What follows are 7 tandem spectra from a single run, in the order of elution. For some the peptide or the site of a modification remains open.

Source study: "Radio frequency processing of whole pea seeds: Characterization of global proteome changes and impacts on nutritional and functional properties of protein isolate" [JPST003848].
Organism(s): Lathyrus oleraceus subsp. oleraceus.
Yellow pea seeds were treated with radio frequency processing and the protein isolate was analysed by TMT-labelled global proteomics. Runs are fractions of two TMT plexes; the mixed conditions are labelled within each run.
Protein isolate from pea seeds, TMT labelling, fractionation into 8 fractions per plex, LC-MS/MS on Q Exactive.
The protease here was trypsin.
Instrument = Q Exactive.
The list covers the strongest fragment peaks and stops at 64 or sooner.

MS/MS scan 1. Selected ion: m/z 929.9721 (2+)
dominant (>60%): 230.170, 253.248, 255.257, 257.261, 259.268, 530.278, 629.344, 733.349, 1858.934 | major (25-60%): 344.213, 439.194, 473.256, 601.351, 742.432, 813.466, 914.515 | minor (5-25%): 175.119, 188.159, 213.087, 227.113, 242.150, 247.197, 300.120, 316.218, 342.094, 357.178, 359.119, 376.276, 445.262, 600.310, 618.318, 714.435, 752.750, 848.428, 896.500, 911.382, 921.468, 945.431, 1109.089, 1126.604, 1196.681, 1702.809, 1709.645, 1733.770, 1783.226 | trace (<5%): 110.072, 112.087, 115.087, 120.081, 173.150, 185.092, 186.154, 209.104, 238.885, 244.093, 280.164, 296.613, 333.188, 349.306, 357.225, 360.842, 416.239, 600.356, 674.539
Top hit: [TMT6plex]-NEGVLATPDSRIQDD, almost certain
PTMs: a TMT 6/10/11-plex tag on the N-terminus; Formula: C74[13C]4H128N21[15N]O30; Species: Pisum sativum
Annotated peaks: 733.35 = y6, 945.43 = y8, 344.21 = b1, 473.26 = b2, 530.28 = b3, 629.34 = b4, 742.43 = b5, 813.47 = b6, 914.52 = b7, 1126.60 = b9, 359.12 = y3-H2O, 896.50 = b7-H2O, 316.22 = a1, 445.26 = a2, 601.35 = a4, 714.44 = a5, 921.47 = precursor-NH3^2+, 1858.93 = precursor, 300.12 = int PDS, 357.18 = int IQD, 357.23 = int SRI, 112.09 = imm(R-NH3), 230.17 = tag ion

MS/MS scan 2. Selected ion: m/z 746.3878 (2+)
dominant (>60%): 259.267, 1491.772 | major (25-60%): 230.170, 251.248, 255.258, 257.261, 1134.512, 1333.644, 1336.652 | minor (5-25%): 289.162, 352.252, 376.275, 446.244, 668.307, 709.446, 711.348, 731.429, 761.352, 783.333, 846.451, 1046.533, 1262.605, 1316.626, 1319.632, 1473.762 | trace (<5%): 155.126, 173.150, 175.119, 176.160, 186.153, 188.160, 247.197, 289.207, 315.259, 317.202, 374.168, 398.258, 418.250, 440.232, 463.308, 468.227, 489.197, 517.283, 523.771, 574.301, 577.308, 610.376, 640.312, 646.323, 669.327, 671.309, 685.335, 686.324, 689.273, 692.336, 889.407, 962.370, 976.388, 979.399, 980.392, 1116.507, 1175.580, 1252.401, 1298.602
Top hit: [TMT6plex]-SEAEDVFSK[TMT6plex] and a sodium ion in place of a proton (+21.982 Da), position not fixed by the fragments, about even
Annotated peaks: 376.28 = y1, 463.31 = y2, 610.38 = y3, 709.45 = y4, 846.45 = y5, 1046.53 = y7, 523.77 = y7^2+, 1175.58 = y8, 317.20 = b1, 446.24 = b2, 517.28 = b3, 646.32 = b4, 783.33 = b5, 1116.51 = b8, 289.21 = a1, 418.25 = a2, 1491.77 = precursor, 230.17 = tag ion

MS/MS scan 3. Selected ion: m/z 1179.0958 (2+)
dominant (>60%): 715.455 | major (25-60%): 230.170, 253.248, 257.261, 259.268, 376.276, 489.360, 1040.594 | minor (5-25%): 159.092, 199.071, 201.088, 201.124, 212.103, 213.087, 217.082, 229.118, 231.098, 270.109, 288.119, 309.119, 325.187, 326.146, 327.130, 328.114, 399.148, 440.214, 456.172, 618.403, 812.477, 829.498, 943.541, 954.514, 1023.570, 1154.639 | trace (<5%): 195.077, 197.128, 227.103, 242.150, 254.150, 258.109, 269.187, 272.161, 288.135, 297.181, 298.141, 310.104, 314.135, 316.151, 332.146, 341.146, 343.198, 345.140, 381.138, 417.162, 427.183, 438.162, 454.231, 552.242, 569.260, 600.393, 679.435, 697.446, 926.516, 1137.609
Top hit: VESEAGLTETWNPNNPELK[TMT6plex], almost certain
PTMs: a TMT 6/10/11-plex tag on K19; Formula: C100[13C]4H162N25[15N]O36
Annotated peaks: 376.28 = y1, 489.36 = y2, 618.40 = y3, 715.46 = y4, 829.50 = y5, 943.54 = y6, 1040.59 = y7, 1154.64 = y8, 229.12 = b2, 316.15 = b3, 600.39 = y3-H2O, 697.45 = y4-H2O, 812.48 = y5-NH3, 926.52 = y6-NH3, 1023.57 = y7-NH3, 1137.61 = y8-NH3, 298.14 = b3-H2O, 427.18 = b4-H2O, 201.12 = a2, 199.07 = int ES-H2O, 201.09 = int EA, 212.10 = int NP, 213.09 = int TE-H2O, 217.08 = int ES, 227.10 = int PE, 231.10 = int TE, 242.15 = int AGL, 254.15 = int GLT-H2O, 258.11 = int EAG, 270.11 = int SEA-H2O, 272.16 = int GLT, 288.12 = int SEA, 288.14 = int TW, 314.14 = int TET-H2O, 326.15 = int NPN, 332.15 = int TET, 341.15 = int NPE, 343.20 = int AGLT, 345.14 = int SEAG, 417.16 = int ESEA, 454.23 = int NPEL, 552.24 = int PNNPE, 159.09 = imm(W), 230.17 = tag ion

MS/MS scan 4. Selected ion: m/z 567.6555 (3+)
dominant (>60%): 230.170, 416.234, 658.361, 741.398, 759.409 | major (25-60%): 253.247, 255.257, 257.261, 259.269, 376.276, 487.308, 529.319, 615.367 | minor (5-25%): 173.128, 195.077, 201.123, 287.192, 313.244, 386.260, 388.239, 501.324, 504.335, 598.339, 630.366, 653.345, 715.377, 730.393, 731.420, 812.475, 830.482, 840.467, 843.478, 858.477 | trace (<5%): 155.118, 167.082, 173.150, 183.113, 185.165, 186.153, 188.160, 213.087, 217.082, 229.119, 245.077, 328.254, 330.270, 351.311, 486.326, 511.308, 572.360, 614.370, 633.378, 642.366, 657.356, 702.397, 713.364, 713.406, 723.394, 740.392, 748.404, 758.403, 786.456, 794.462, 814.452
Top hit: no confident match

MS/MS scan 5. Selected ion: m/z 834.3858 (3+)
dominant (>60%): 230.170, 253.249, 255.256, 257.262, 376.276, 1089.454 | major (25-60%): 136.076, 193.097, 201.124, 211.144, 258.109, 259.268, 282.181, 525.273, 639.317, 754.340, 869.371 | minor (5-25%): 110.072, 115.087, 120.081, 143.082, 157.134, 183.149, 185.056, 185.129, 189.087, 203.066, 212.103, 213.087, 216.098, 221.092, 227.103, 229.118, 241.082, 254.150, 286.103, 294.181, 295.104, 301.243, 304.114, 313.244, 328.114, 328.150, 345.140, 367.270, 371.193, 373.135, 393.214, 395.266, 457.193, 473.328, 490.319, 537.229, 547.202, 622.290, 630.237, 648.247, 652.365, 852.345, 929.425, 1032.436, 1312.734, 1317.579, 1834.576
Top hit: TSDSQEPLAIAADIGYDDNC[+45.9877]K[+229.1629], highly likely
Species: Pisum sativum
Annotated peaks: 376.28 = y1, 525.27 = y2, 639.32 = y3, 754.34 = y4, 869.37 = y5, 1032.44 = y6, 1089.45 = y7, 189.09 = b2, 304.11 = b3, 648.25 = b6, 929.43 = b9, 622.29 = y3-NH3, 852.35 = y5-NH3, 286.10 = b3-H2O, 373.14 = b4-H2O, 630.24 = b6-H2O, 258.11 = int AAD, 282.18 = int PLA, 345.14 = int SQE, 371.19 = int IAAD, 395.27 = int PLAI, 136.08 = imm(Y), 230.17 = tag ion

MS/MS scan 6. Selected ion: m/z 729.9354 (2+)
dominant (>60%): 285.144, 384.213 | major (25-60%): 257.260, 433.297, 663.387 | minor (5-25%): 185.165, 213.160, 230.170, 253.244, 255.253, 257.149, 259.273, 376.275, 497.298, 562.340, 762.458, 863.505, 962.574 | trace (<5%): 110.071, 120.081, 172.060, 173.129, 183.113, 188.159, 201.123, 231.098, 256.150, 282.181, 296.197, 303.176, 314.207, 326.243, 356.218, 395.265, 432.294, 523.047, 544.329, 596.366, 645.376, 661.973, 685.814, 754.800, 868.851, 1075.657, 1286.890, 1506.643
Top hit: [TMT6plex]-N[Ammonia-loss]GLVTTERK[TMT6plex], about even
Annotated peaks: 376.28 = y1, 762.46 = y4, 863.51 = y5, 962.57 = y6, 1075.66 = y7, 384.21 = b2, 497.30 = b3, 596.37 = b4, 356.22 = a2, 296.20 = int LVT-H2O, 314.21 = int LVT, 230.17 = tag ion

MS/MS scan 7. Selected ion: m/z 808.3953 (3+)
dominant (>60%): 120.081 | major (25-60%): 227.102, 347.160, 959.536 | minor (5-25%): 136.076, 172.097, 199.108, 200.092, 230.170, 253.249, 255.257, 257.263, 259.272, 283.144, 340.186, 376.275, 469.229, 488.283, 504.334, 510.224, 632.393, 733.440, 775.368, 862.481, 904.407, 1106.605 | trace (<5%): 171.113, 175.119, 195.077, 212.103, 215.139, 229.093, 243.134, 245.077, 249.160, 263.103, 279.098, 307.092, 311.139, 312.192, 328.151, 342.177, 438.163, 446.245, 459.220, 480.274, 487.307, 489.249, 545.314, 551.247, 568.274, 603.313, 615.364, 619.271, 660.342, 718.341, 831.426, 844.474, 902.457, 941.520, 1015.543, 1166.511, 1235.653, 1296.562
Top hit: [TMT6plex]-SEVDDEFDELLALDDALER, almost certain
PTMs: a TMT 6/10/11-plex tag on the N-terminus; Formula: C101[13C]4H164N23[15N]O41; Species: Pisum sativum
Annotated peaks: 175.12 = y1, 488.28 = y4, 603.31 = y5, 718.34 = y6, 831.43 = y7, 902.46 = y8, 1015.54 = y9, 446.25 = b2, 545.31 = b3, 660.34 = b4, 775.37 = b5, 904.41 = b6, 1166.51 = b8, 120.08 = imm(F), 230.17 = tag ion